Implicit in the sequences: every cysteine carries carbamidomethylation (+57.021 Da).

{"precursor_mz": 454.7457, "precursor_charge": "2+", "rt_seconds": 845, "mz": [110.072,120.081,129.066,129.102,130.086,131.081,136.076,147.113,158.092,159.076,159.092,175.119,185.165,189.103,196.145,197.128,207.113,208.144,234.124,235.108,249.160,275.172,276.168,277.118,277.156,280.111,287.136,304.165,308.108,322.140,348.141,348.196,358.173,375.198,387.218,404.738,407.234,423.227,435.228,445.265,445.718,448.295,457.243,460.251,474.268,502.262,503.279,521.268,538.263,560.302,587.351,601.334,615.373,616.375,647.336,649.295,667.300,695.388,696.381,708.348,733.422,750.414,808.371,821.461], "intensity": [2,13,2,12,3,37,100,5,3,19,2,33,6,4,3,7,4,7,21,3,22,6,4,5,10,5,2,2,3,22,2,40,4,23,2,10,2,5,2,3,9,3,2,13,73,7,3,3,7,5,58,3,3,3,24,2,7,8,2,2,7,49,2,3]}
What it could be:
* SAYLVAER (99%)
PTMs: none; Precursor mass error: +0.6 ppm; Residues whose order the peaks leave open: S1-A2
Peaks accounted for:
136.08 → imm Y
474.27 → y4
587.35 → y5
750.41 → y6
131.08 → a2
175.12 → y1
375.20 → y3
322.14 → b3
249.16 → int YL-CO
159.08 → b2
277.16 → int YL
358.17 → y3-NH3
207.11 → int AY-CO
158.09 → y1-NH3
235.11 → int AY
435.23 → b4
304.17 → y2
457.24 → y4-NH3
287.14 → y2-NH3

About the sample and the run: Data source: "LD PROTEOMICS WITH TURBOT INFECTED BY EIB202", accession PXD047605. The sample is from Scophthalmus maximus. Proteins were digested with trypsin. Precursors were fragmented using HCD; instrument: Q Exactive HF.